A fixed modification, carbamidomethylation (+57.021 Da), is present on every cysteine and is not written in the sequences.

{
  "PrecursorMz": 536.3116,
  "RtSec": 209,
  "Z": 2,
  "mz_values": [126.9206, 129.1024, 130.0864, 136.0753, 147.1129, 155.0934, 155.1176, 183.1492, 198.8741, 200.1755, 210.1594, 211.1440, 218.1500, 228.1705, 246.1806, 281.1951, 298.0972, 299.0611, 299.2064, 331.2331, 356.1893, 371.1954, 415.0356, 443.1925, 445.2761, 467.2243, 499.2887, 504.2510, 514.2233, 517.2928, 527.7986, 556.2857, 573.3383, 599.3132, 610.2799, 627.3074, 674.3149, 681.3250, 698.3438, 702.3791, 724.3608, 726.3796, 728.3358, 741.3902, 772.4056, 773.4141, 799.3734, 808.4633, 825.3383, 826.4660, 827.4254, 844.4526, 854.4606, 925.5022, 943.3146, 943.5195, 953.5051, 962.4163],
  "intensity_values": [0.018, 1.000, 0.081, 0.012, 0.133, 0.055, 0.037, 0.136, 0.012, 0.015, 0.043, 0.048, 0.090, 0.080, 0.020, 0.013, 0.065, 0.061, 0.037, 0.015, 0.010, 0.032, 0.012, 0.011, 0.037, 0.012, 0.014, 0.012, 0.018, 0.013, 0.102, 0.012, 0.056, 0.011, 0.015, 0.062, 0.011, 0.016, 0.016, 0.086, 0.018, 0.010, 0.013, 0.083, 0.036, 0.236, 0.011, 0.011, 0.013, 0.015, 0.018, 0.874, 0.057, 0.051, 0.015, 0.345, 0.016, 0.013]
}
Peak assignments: 129.1024 [y1-H2O+]; 130.0864 [y1-NH3+]; 147.1129 [y1+]; 200.1755 [a2+]; 210.1594 [b2-H2O+]; 211.1440 [b2-NH3+]; 218.1500 [y2+]; 228.1705 [b2+]; 281.1951 [b3-H2O+]; 299.2064 [b3+]; 331.2331 [y3+]; 371.1954 [b7++]; 445.2761 [y4+]; 499.2887 [b5+]; 527.7986 [p-NH3++]; 573.3383 [y5+]; 702.3791 [y6+]; 724.3608 [b7-NH3+]; 741.3902 [b7+]; 773.4141 [y7+]; 827.4254 [y8-NH3+]; 844.4526 [y8+]; 854.4606 [b8+]; 925.5022 [b9+]; 943.5195 [y9+]
Possible identities:
#1 KVAAEQNLAK - 99%
Calculated mass: 1070.6084 Da
Error: +0.2 ppm
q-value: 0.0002
Protein's organism: Stylophora pistillata
Neutral mass: 1070.609 Da
Order not shown by the fragments: none

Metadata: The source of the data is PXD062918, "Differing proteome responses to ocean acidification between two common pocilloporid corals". The biological source of the sample is Stylophora pistillata. The study asks how two pocilloporid corals, Stylophora pistillata and Pocillopora damicornis, adjust their proteomes to ocean acidification. Colonies were kept for about two months in seawater at control (~480 ppm), moderate (~940 ppm) or high (~2800 ppm) pCO2, and whole-body tissue was analysed by label-free quantitative proteomics with three or more replicates per species and treatment. Sample details: material: whole body tissue; treatment: seawater pCO2 ~940 ppm; time: 62 days; medium: seawater at 28 C; method: Q Exactive HF, label-free. The digest was prepared with trypsin. MS2 fragmentation method: HCD.